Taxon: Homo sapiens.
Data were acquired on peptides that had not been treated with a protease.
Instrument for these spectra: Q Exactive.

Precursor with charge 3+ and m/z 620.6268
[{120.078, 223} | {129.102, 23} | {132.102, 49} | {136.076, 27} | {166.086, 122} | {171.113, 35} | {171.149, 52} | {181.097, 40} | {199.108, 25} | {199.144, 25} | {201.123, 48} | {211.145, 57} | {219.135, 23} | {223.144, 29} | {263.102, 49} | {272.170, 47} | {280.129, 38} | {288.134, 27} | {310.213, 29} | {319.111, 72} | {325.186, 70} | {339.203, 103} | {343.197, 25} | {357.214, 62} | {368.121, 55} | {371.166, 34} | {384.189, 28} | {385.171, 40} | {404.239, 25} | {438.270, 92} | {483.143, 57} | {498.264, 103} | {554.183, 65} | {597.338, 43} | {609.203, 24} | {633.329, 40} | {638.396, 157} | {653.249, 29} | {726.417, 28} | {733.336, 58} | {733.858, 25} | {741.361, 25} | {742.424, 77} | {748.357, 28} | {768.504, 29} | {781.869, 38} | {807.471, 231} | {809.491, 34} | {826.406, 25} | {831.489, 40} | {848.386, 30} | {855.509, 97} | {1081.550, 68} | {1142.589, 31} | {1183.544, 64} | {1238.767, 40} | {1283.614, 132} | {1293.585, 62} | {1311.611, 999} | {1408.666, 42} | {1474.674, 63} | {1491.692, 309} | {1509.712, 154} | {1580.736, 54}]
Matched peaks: 166.086 -> y1; 280.129 -> y2; 368.121 -> b3; 483.143 -> b4; 554.183 -> b5; 653.249 -> b6; 1183.544 -> b10; 1311.611 -> b12; 1408.666 -> b13; 1509.712 -> b14; 1580.736 -> b15; 263.102 -> y2-NH3; 1293.585 -> b12-H2O; 1491.692 -> b14-H2O; 781.869 -> b15-H2O^2; 1283.614 -> a12; 171.113 -> internal AV; 181.097 -> internal PT-H2O; 199.108 -> internal PT; 384.189 -> internal PTAN; 120.078 -> F immonium
Putative peptide: DDHDAVLRFNGAPTANF (0.99)
Modified residues: none | Elemental formula: C81H118N24O27 | Monoisotopic mass: 1858.8598 Da | Backbone bonds with an ion: 10 of 16 | Protein's organism: Homo sapiens | Observed mass: 1858.859 Da